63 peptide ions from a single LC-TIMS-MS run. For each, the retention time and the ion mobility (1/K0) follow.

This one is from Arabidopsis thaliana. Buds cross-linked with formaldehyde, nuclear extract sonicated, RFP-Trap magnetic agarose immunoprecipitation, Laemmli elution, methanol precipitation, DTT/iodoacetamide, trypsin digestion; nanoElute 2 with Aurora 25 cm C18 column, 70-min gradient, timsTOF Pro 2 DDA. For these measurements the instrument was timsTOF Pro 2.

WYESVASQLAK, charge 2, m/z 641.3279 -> 1/K0 0.951, RT 39.8 min
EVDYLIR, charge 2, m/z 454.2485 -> 1/K0 0.789, RT 33.0 min
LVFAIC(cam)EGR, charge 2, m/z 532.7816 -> 1/K0 0.852, RT 45.9 min
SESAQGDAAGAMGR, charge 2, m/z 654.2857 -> 1/K0 0.919, RT 12.7 min
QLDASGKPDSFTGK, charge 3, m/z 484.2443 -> 1/K0 0.795, RT 15.9 min
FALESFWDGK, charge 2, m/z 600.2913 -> 1/K0 0.898, RT 66.5 min
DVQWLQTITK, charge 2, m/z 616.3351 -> 1/K0 0.912, RT 57.3 min
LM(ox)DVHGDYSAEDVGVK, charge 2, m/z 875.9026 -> 1/K0 1.102, RT 36.7 min
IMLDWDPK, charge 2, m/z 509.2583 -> 1/K0 0.849, RT 50.3 min
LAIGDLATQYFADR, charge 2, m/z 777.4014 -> 1/K0 1.026, RT 67.6 min
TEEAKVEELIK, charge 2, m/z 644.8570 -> 1/K0 0.999, RT 29.7 min
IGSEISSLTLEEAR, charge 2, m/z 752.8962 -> 1/K0 1.009, RT 45.7 min
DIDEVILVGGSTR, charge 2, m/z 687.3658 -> 1/K0 0.937, RT 52.3 min
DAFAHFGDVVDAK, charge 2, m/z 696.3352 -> 1/K0 0.968, RT 43.9 min
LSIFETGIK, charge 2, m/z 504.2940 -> 1/K0 0.828, RT 51.8 min
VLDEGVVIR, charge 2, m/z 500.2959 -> 1/K0 0.841, RT 32.6 min
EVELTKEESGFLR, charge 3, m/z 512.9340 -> 1/K0 0.818, RT 38.4 min
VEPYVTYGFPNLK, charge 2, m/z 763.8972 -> 1/K0 1.027, RT 59.4 min
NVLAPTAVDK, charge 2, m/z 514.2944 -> 1/K0 0.829, RT 22.8 min
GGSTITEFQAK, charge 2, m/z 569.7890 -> 1/K0 0.870, RT 22.4 min
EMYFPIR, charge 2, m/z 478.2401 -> 1/K0 0.824, RT 48.1 min
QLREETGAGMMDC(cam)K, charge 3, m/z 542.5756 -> 1/K0 0.788, RT 16.4 min
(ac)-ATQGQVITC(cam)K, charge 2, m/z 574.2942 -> 1/K0 0.892, RT 18.6 min
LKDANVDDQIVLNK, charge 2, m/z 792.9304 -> 1/K0 1.074, RT 27.4 min
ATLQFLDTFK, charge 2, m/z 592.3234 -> 1/K0 0.900, RT 64.5 min
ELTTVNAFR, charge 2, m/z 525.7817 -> 1/K0 0.844, RT 31.7 min
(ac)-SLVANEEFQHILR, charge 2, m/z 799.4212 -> 1/K0 1.076, RT 66.6 min
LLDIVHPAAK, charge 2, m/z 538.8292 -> 1/K0 0.880, RT 32.5 min
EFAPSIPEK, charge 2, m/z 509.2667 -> 1/K0 0.831, RT 29.1 min
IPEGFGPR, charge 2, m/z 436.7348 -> 1/K0 0.777, RT 24.1 min
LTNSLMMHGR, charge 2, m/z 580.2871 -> 1/K0 0.903, RT 19.8 min
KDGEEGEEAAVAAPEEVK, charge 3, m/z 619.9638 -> 1/K0 0.880, RT 18.5 min
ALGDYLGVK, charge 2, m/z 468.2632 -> 1/K0 0.809, RT 39.1 min
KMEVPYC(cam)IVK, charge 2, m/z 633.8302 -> 1/K0 0.942, RT 36.5 min
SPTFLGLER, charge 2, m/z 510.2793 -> 1/K0 0.845, RT 44.5 min
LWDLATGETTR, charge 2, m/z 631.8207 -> 1/K0 0.934, RT 42.6 min
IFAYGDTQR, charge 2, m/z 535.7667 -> 1/K0 0.862, RT 22.1 min
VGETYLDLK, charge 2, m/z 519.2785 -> 1/K0 0.847, RT 35.4 min
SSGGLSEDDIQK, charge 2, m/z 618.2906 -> 1/K0 0.892, RT 15.5 min
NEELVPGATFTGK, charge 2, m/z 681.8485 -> 1/K0 0.948, RT 38.8 min
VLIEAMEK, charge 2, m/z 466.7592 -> 1/K0 0.804, RT 31.0 min
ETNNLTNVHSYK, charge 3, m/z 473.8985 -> 1/K0 0.776, RT 14.6 min
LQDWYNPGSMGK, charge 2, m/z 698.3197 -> 1/K0 0.959, RT 37.6 min
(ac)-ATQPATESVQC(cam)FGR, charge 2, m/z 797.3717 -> 1/K0 1.065, RT 33.7 min
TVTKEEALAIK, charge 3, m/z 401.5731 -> 1/K0 0.760, RT 19.0 min
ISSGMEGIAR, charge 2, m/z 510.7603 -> 1/K0 0.816, RT 20.1 min
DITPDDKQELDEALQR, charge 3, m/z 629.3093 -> 1/K0 0.899, RT 35.8 min
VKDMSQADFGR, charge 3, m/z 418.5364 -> 1/K0 0.783, RT 15.5 min
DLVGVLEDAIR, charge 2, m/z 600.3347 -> 1/K0 0.907, RT 75.8 min
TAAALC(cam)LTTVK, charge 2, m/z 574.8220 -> 1/K0 0.858, RT 35.6 min
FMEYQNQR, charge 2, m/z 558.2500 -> 1/K0 0.881, RT 16.3 min
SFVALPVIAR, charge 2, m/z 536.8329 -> 1/K0 0.847, RT 63.1 min
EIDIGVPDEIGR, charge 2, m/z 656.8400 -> 1/K0 0.931, RT 50.2 min
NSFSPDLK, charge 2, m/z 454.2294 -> 1/K0 0.784, RT 23.0 min
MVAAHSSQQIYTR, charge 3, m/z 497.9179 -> 1/K0 0.784, RT 14.1 min
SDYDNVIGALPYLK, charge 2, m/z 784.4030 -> 1/K0 1.014, RT 67.6 min
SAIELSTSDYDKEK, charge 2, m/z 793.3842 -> 1/K0 1.094, RT 23.0 min
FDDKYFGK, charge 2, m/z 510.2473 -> 1/K0 0.851, RT 21.6 min
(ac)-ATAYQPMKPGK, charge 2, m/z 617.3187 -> 1/K0 0.926, RT 19.7 min
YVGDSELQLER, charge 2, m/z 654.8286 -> 1/K0 0.947, RT 30.3 min
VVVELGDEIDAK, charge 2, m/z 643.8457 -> 1/K0 0.961, RT 41.6 min
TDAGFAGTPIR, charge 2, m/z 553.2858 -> 1/K0 0.838, RT 27.9 min
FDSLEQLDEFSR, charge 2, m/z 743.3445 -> 1/K0 0.988, RT 55.5 min